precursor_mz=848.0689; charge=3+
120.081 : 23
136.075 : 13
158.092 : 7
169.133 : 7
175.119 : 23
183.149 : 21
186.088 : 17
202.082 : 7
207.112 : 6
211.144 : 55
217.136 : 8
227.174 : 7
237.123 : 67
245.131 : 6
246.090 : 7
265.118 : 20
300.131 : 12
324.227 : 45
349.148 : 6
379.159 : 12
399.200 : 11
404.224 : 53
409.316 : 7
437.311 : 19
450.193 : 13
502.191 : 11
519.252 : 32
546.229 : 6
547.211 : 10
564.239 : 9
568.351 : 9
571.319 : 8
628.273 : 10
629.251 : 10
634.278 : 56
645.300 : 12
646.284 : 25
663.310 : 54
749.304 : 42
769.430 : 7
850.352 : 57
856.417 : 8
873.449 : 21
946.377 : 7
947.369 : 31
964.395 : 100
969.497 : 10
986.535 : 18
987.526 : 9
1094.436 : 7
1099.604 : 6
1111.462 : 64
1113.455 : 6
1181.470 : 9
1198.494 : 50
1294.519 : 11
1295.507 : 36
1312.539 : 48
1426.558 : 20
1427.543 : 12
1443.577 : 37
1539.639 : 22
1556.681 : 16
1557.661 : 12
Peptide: TYNANVPLILMNSFNTDDDTQR
Reliability: 99%
Could also be: none
Molecular formula: C108H168N30O39S
Error: +1.7 ppm
Intensity explained: 91%
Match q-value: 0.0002
Taxon: Apis mellifera
Neutral mass: 2541.185 Da
Order not fixed by the main ion series: T1-Y2, P7-L8, T20-Q21
Matched peaks:
m/z 175.119: y1
m/z 404.224: y3
m/z 519.252: y4
m/z 634.278: y5
m/z 749.304: y6
m/z 850.352: y7
m/z 964.395: y8
m/z 1111.462: y9
m/z 1198.494: y10
m/z 1312.539: y11
m/z 1443.577: y12
m/z 265.118: b2
m/z 379.159: b3
m/z 450.193: b4
m/z 564.239: b5
m/z 663.310: b6
m/z 873.449: b8
m/z 986.535: b9
m/z 1099.604: b10
m/z 158.092: y1-NH3
m/z 946.377: y8-H2O
m/z 947.369: y8-NH3
m/z 1094.436: y9-NH3
m/z 1181.470: y10-NH3
m/z 1294.519: y11-H2O
m/z 1295.507: y11-NH3
m/z 1426.558: y12-NH3
m/z 1539.639: y13-NH3
m/z 546.229: b5-H2O
m/z 547.211: b5-NH3
m/z 645.300: b6-H2O
m/z 646.284: b6-NH3
m/z 856.417: b8-NH3
m/z 969.497: b9-NH3
m/z 237.123: a2
m/z 183.149: int. PL-CO
m/z 186.088: int. NA
m/z 202.082: int. NS
m/z 211.144: int. PL
m/z 217.136: int. LM-CO
m/z 227.174: int. LI
m/z 245.131: int. LM
m/z 246.090: int. MN
m/z 300.131: int. NAN
m/z 324.227: int. PLI
m/z 349.148: int. YNA
m/z 399.200: int. NANV
m/z 437.311: int. PLIL
m/z 568.351: int. PLILM
m/z 120.081: F immonium
m/z 136.075: Y immonium

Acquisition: Sample from Apis mellifera. For digestion, trypsin was used. Instrument of acquisition: Q Exactive.